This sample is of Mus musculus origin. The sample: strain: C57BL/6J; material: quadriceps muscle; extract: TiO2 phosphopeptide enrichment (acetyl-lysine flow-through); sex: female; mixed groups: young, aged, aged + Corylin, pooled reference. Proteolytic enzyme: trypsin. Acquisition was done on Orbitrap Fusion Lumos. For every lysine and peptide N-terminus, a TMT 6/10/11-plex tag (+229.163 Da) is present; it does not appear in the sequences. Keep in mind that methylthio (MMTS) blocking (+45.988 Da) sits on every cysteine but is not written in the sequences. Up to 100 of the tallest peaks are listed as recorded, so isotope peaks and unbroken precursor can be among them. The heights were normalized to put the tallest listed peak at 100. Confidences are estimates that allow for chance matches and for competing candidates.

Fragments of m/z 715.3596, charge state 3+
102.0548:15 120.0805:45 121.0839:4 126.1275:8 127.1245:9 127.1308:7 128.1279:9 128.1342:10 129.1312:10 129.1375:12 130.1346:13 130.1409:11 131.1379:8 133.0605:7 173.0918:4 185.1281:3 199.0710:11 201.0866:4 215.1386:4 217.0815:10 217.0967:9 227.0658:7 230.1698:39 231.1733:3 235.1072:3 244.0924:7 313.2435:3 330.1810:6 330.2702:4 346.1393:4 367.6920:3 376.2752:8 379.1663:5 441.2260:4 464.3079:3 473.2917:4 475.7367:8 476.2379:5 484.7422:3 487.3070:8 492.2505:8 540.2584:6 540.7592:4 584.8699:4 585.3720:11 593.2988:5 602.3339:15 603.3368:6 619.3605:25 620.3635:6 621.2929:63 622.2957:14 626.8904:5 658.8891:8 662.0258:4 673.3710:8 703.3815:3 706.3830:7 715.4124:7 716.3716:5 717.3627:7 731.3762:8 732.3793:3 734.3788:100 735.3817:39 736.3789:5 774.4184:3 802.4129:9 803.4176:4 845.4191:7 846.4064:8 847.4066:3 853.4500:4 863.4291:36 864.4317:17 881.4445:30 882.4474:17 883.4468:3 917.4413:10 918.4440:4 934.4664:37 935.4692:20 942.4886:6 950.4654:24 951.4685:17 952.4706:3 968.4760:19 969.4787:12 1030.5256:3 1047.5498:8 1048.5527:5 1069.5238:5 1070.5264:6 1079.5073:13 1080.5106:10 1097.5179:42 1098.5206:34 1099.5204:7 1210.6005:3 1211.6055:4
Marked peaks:
m/z 102.0548: Imm-E
m/z 120.0805: Imm-F
m/z 121.0839: Imm-F+i
m/z 126.1275: reporter ion
m/z 127.1245: reporter ion
m/z 127.1308: reporter ion
m/z 128.1279: reporter ion
m/z 128.1342: reporter ion
m/z 129.1312: reporter ion
m/z 129.1375: reporter ion
m/z 130.1346: reporter ion
m/z 130.1409: reporter ion
m/z 131.1379: reporter ion
m/z 133.0605: y1
m/z 173.0918: AE-CO internal
m/z 185.1281: LA internal
m/z 199.0710: SE-H2O internal
m/z 201.0866: AE internal
m/z 217.0815: SE internal
m/z 217.0967: FS-H2O internal
m/z 230.1698: tag ion
m/z 231.1733: tag ion+i
m/z 235.1072: FS internal
m/z 244.0924: y2-H2O
m/z 379.1663: b1
m/z 473.2917: DK internal
m/z 487.3070: KE internal
m/z 492.2505: b2
m/z 593.2988: a3
m/z 602.3339: y3-NH3
m/z 603.3368: y3-NH3+i
m/z 619.3605: y3
m/z 620.3635: y3+i
m/z 621.2929: b3
m/z 622.2957: b3+i
m/z 673.3710: AEDK internal
m/z 706.3830: a4
m/z 716.3716: y4-H2O
m/z 717.3627: y4-NH3
m/z 731.3762: EDKE internal
m/z 732.3793: EDKE internal+i
m/z 734.3788: b4
m/z 735.3817: b4+i
m/z 736.3789: b4+2i
m/z 845.4191: y5-H2O
m/z 846.4064: y5-NH3
m/z 847.4066: y5-NH3+i
m/z 853.4500: a5
m/z 863.4291: y5
m/z 864.4317: y5+i
m/z 881.4445: b5
m/z 882.4474: b5+i
m/z 883.4468: b5+2i
m/z 917.4413: y6-NH3
m/z 918.4440: y6-NH3+i
m/z 934.4664: y6
m/z 935.4692: y6+i
m/z 950.4654: b6-H2O
m/z 951.4685: b6-H2O+i
m/z 952.4706: b6-H2O+2i
m/z 968.4760: b6
m/z 969.4787: b6+i
m/z 1030.5256: y7-NH3
m/z 1047.5498: y7
m/z 1048.5527: y7+i
m/z 1069.5238: a7
m/z 1070.5264: a7+i
m/z 1079.5073: b7-H2O
m/z 1080.5106: b7-H2O+i
m/z 1097.5179: b7
m/z 1098.5206: b7+i
m/z 1099.5204: b7+2i
m/z 1210.6005: b8
m/z 1211.6055: b8+i
Proposed peptide: CLELFSELAEDKEN, 0.98
Modified residues: only the fixed ones | Elemental formula: C87[13C]8H152N18[15N]2O31S2 | Error: -0.6 ppm | Intensity explained: 88% | Backbone bonds with an ion: 11 of 13 | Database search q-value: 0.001 | Source protein: Heat shock protein HSP 90-beta (Hsp90ab1, P11499) | Location: 412-425 | Peptide ends: one end was not made by the enzyme | Order taken from the database: E10-D11, K12-E13